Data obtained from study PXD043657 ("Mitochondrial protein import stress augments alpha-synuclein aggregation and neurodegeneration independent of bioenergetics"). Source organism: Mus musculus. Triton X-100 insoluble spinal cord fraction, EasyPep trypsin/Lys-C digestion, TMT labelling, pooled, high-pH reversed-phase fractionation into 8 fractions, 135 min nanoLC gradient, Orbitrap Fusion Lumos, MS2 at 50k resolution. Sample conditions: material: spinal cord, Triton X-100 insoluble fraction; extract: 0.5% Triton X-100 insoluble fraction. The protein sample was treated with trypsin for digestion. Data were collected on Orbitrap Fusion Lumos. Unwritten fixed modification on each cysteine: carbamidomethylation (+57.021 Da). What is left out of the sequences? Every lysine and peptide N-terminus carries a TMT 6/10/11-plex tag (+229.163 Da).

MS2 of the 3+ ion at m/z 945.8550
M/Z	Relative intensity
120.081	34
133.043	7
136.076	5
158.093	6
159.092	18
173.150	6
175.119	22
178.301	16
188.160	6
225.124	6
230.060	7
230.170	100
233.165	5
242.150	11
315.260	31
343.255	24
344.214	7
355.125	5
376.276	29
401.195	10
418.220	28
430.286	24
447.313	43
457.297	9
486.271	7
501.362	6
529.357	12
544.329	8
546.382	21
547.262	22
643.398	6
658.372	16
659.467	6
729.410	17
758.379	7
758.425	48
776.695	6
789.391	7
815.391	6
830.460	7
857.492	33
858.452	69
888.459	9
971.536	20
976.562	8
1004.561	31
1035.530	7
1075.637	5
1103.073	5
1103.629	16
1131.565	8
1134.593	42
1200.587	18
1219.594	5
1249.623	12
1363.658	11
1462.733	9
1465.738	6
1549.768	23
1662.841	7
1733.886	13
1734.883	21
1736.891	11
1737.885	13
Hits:
* NLSNAEICSVFLLDQNELVAK - 99%
Formula: C119[13C]8H209N29[15N]2O39S
Theoretical neutral mass: 2834.5254 Da
Precursor error: +6.3 ppm
Bonds covered: 12 of 20
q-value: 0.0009
Order not shown by the fragments: S9-E17
Marked peaks: intact tag (230.170) | b6+ (858.452) | y2+ (447.313) | immonium F (120.081) | y1+ (376.276) | y2-NH3+ (430.286) | y3+ (546.382) | b7+ (971.536) | b9-H2O+ (1200.587) | b5+ (729.410) | b4+ (658.372) | y3-NH3+ (529.357) | b2+ (457.297) | b8+ (1131.565) | b3+ (544.329) | b1+ (344.214) | immonium C(cam) (133.043) | a6+ (830.460) | y4+ (659.467)